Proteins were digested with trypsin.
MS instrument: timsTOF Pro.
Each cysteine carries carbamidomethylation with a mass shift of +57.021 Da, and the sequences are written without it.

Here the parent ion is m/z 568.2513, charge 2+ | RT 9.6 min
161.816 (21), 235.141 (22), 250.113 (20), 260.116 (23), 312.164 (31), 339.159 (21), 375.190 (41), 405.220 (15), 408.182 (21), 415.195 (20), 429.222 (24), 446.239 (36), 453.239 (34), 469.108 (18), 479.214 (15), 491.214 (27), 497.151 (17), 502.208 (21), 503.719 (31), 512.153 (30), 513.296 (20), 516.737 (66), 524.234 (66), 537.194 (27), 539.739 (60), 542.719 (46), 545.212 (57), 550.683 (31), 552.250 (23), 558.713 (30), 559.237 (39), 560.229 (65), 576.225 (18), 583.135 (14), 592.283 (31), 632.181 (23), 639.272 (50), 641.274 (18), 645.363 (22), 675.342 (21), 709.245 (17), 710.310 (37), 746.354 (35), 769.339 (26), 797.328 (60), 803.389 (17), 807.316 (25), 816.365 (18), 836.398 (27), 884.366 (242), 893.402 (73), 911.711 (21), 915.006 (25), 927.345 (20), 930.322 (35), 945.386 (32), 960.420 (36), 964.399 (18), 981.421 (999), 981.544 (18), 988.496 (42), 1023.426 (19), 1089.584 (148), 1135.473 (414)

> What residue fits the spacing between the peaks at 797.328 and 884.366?
A residue mass of 87.032, that of serine (S), matches the observed gap of 87.038.

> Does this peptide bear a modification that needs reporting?
Negative.

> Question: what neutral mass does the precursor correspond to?
The neutral mass is 1134.488 Da, from (m/z − 1.00728) × 2.

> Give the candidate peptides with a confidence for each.
GPPSSADYGER
Match confidence: 0.99
Other candidates: none found

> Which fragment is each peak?
ion	m/z
y4	524.234
y5	639.272
y6	710.310
y7	797.328
y8	884.366
y9	981.421
y9 2+	491.214
y10 2+	539.739
b4	339.159
y9-NH3	964.399
b5-H2O	408.182
b6-H2O	479.214
p-H2O 2+	559.237

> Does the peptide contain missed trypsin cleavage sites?
No site was missed.

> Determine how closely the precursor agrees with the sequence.
The expected m/z is 568.2544, making the error -5.4 ppm.

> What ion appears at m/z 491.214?
For m/z 491.214, the assignment is y9 2+: the last 9 residues (PSSADYGER), charge 2+.

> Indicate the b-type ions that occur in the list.
b4.